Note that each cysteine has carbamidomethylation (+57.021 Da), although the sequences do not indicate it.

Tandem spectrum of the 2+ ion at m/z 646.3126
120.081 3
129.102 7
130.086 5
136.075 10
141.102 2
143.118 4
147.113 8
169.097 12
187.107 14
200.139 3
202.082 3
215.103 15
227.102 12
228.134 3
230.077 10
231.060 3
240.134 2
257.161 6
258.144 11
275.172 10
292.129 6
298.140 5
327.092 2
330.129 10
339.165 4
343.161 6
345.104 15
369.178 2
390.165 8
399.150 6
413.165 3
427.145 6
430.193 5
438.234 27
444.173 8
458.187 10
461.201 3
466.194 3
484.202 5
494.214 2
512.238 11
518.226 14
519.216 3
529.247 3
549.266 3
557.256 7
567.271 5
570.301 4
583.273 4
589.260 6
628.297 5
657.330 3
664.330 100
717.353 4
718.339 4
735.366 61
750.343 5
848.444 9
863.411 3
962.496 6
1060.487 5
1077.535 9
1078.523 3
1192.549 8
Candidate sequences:
1. VDDNLAPEYQK [0.99]
Explained intensity: 85% | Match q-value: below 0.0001 | From protein: Ras GTPase-activating-like protein IQGAP2 (IQGAP2, Q13576) | Peptide ends: one end was not made by the enzyme
Fragment ions:
129.102: y1-18
130.086: y1-17
136.075: imm(Y)
141.102: int AP-28
147.113: y1
169.097: int AP
187.107: a2
200.139: int NL-28
202.082: int DN-28
215.103: b2
227.102: int PE
228.134: int NL
230.077: int DN
231.060: int DD
257.161: y2-18
258.144: y2-17
275.172: y2
292.129: int YQ
298.140: int APE
330.129: b3
343.161: int DNL
345.104: int DDN
390.165: int PEY
427.145: b4-17
438.234: y3
444.173: b4
458.187: int DDNL
461.201: int APEY
518.226: int PEYQ
549.266: y4-18
557.256: b5
567.271: y4
628.297: b6
664.330: y5
717.353: y6-18
718.339: y6-17
735.366: y6
848.444: y7
962.496: y8
1060.487: y9-17
1077.535: y9
1192.549: y10

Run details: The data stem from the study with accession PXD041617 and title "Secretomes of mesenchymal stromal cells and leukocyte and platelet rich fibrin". Taxon: Homo sapiens. Conditions of this sample: material: L-PRF conditioned medium; extract: conditioned medium, 3 kDa ultrafiltration. The enzyme used for digestion was trypsin. Recorded with HCD fragmentation (instrument: LTQ Orbitrap Elite).